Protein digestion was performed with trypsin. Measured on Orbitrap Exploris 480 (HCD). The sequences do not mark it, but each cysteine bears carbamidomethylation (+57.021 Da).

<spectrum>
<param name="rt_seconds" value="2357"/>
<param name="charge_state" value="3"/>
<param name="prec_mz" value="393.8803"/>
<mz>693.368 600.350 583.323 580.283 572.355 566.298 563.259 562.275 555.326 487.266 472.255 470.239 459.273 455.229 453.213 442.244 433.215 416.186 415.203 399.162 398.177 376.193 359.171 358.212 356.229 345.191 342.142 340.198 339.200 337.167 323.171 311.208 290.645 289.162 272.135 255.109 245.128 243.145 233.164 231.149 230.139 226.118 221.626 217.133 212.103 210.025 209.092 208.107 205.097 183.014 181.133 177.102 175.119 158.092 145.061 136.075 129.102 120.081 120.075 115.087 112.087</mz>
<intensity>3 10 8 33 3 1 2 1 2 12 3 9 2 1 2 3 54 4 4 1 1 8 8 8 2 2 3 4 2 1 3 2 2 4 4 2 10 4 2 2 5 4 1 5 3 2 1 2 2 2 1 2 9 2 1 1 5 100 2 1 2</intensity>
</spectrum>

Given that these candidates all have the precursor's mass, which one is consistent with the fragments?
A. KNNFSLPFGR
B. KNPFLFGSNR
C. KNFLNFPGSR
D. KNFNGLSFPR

(B)
b and y ions with a match: 2 for A, 11 for B, 2 for C and 2 for D.

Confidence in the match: 99%
Peak assignments: immonium R-NH3 = 112.09, immonium F = 120.08, int(GS) = 145.06, y1-NH3 = 158.09, y1 = 175.12, int(FG-CO) = 177.10, int(FG) = 205.10, y4-H2O^2+ = 208.11, int(NP) = 212.10, int(PF-CO) = 217.13, b2-NH3 = 226.12, b2 = 243.15, int(PF) = 245.13, y2-NH3 = 272.14, y2 = 289.16, y5^2+ = 290.65, b3-NH3 = 323.17, b3 = 340.20, int(PFL) = 358.21, y3-NH3 = 359.17, y3 = 376.19, y4-H2O = 415.20, y4-NH3 = 416.19, y4 = 433.22, a4 = 459.27, b4-NH3 = 470.24, int(NPFL) = 472.26, b4 = 487.27, y5-H2O = 562.28, y5-NH3 = 563.26, a5 = 572.36, y5 = 580.28, b5-NH3 = 583.32, b5 = 600.35, y6 = 693.37